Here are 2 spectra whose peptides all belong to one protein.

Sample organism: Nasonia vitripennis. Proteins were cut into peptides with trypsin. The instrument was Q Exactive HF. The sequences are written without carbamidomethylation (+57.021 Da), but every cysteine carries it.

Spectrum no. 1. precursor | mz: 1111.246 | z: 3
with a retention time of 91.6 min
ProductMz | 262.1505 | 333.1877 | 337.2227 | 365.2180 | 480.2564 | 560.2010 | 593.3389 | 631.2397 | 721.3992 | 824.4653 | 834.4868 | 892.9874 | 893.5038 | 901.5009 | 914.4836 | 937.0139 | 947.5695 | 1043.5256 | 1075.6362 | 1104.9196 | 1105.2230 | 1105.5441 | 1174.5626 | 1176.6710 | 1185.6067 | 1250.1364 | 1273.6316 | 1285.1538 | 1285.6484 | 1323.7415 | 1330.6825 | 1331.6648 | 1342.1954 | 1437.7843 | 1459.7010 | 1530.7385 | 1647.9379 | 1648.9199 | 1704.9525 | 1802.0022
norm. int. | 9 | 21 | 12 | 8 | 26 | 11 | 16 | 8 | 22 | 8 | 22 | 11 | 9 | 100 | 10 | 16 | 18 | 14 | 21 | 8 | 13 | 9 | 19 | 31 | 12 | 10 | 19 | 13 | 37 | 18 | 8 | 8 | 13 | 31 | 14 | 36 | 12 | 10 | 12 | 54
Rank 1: LVTDKELDEMVGEAPGPINFTQLLQLFASR
Assignment confidence: almost certain, 99%
Not ruled out: nothing close
Peak identities:
y2: 262.1505
y3: 333.1877
y4: 480.2564
y5: 593.3389
y6: 721.3992
y7: 834.4868
y8: 947.5695
y9: 1075.6362
y10: 1176.6710
y11: 1323.7415
y12: 1437.7843
y14: 1647.9379
y14^2: 824.4653
y15: 1704.9525
y16: 1802.0022
y16^2: 901.5009
y17^2: 937.0139
b8: 914.4836
b9: 1043.5256
b10: 1174.5626
b11: 1273.6316
b13: 1459.7010
b14: 1530.7385
y16-17^2: 892.9874
int PGPI: 365.2180

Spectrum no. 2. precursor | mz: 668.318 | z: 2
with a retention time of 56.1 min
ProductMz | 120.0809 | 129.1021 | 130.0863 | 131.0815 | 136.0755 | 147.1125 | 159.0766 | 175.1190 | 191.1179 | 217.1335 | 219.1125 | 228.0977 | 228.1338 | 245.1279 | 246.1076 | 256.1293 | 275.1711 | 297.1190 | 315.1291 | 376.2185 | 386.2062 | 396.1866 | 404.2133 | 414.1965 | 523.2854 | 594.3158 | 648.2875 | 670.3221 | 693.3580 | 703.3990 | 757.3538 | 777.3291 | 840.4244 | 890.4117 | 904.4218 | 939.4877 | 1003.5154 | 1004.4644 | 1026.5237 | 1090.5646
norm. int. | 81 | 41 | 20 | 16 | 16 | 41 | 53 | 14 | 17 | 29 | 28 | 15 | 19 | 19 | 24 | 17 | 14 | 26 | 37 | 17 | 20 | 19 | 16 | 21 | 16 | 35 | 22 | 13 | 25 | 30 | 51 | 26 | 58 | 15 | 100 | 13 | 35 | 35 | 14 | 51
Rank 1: TGSSVFSM(+15.99)FTQK
Assignment confidence: almost certain, 99%
Not ruled out: nothing close
Peak identities:
y1: 147.1125
y2: 275.1711
y3: 376.2185
y4: 523.2854
y5: 670.3221
y6: 757.3538
y7: 904.4218
b2: 159.0766
b3: 246.1076
y1-18: 129.1021
y1-17: 130.0863
y6-64: 693.3580
y7-64: 840.4244
y8-64: 939.4877
y9-64: 1026.5237
b3-18: 228.0977
b4-18: 315.1291
b5-18: 414.1965
a2: 131.0815
imm F: 120.0809

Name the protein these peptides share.
EF-hand domain-containing protein (100115182, K7IPE2).

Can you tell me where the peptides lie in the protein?
TGSSVFSMFTQK (62-73), LVTDKELDEMVGEAPGPINFTQLLQLFASR (108-137).

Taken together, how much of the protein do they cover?
The peptides cover 42 of the 217 residues, i.e. 19%.